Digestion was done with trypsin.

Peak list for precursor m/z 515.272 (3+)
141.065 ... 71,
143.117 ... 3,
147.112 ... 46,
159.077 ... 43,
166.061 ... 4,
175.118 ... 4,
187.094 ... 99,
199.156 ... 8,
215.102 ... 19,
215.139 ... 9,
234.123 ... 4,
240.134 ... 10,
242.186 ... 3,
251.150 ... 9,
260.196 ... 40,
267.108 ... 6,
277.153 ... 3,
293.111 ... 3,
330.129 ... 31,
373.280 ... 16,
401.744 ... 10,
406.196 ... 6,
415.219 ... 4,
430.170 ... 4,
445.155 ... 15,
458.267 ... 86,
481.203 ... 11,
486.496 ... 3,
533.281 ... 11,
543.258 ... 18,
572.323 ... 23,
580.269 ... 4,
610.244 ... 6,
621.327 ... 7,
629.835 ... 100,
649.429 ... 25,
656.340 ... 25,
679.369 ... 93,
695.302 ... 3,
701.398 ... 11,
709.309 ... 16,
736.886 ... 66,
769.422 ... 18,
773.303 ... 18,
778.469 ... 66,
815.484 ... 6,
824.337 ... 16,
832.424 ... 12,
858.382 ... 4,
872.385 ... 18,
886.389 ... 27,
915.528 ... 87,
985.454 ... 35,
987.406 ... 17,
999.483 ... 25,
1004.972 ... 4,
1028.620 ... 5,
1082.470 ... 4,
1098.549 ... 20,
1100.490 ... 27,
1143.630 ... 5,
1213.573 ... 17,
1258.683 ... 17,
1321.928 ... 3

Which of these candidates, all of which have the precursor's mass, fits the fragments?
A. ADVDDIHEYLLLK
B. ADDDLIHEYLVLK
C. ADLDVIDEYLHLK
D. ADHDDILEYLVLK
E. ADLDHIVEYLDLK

Option: A; peptide: ADVDDIHEYLLLK. How many b and y ions does each candidate match? 13 for A, 4 for B, 4 for C, 4 for D and 4 for E.

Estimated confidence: near certain, 99%
Annotated peaks: y10^2 629.835 | y11^2 679.369 | y7 915.528 | y7^2 458.267 | y12^2 736.886 | y6 778.469 | y1 147.112 | a2 159.077 | y2 260.196 | internal DVD 330.129 | y5 649.429 | y9^2 572.323 | internal DV 215.102 | internal IHEY 543.258 | y3 373.280 | internal DVDD 445.155 | internal DDIH 481.203 | internal IH 251.150 | y10-NH3^2 621.327 | internal EYL 406.196 | internal HE 267.108 | y9 1143.630 | y8 1028.620 | internal HEY 430.170 | y2-H2O 242.186 | internal EY 293.111 | internal YL 277.153